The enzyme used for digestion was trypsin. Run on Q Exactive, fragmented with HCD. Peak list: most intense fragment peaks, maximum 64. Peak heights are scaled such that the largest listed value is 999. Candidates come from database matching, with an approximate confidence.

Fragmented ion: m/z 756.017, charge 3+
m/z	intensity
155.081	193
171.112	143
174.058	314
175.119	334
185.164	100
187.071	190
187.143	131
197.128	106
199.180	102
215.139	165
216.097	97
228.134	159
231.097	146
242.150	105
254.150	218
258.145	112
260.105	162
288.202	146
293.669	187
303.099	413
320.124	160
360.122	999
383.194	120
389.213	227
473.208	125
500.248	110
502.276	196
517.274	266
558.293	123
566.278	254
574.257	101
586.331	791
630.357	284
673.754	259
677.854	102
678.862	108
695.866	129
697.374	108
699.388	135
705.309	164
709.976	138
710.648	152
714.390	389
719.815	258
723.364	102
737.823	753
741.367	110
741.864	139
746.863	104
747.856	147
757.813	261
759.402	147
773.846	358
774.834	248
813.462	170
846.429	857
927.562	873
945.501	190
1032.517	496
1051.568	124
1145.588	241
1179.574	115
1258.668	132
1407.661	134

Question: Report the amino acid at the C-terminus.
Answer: That is lysine (K).

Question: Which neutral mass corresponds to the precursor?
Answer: 2265.029 Da, obtained as 3 × (m/z − 1.00728).

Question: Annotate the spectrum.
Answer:
389.213 → y3 +NQK
517.274 → y4 +Q
630.357 → y5 +I
759.402 → y6 +E
846.429 → y7 +S
945.501 → y8 +V
1032.517 → y9 +S
1179.574 → y10 +M[+15.9949]
1407.661 → y12 +NN
174.058 → b1 +[+42.0106]-M
303.099 → b2 +E
360.122 → b3 +G
473.208 → b4 +I
574.257 → b5 +T
258.145 → y2-17
500.248 → y4-17

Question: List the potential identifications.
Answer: [+42.0106]-MEGITEGVNNM[+15.9949]SVSEIQNQK
Probability: 99%

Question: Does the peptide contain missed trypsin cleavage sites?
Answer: No missed cleavages.

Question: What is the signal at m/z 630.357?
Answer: You are looking at y5 at m/z 630.357, which corresponds to the last 5 residues (IQNQK), charge 1+.